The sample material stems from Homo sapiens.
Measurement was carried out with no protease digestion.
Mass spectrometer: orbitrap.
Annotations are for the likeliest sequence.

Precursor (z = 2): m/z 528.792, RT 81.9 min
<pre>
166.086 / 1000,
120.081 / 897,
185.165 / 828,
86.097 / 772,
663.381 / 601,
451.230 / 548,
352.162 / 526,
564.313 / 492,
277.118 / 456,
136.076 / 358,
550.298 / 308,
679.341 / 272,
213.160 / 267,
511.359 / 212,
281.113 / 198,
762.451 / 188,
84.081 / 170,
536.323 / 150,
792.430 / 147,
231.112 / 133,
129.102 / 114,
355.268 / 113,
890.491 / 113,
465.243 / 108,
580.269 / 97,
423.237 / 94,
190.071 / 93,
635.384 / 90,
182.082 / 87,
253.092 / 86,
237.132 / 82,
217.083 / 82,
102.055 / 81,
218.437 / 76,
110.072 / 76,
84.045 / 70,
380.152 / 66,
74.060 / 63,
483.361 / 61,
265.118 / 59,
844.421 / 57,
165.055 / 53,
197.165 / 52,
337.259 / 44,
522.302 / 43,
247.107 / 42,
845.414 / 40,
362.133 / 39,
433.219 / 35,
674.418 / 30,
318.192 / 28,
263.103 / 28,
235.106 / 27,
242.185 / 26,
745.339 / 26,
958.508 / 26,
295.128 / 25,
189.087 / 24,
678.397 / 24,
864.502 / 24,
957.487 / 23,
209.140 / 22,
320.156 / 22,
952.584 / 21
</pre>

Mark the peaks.
166.086: y1 +F
295.128: y2 +E
844.421: y7
213.160: b2 +VL
564.313: b5 +VDH
663.381: b6 +V
762.451: b7 +V
277.118: y2-H2O
185.165: a2
635.384: a6
209.140: internal HV-CO
237.132: internal HV
253.092: internal DH
352.162: internal VDH
451.230: internal VDHV
465.243: internal LVDH
84.045: imm E-H2O
86.097: imm L/I
102.055: imm E
110.072: imm H
120.081: imm F

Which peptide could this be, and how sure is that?
- VLVDHVVEF - firm, 99%
Likely co-fragmented peptide: KLIGVYTDF (2+, m/z 528.29): b2 242.185, y2 281.113, b3 355.268, b5 511.359, b6 674.418, b8 890.491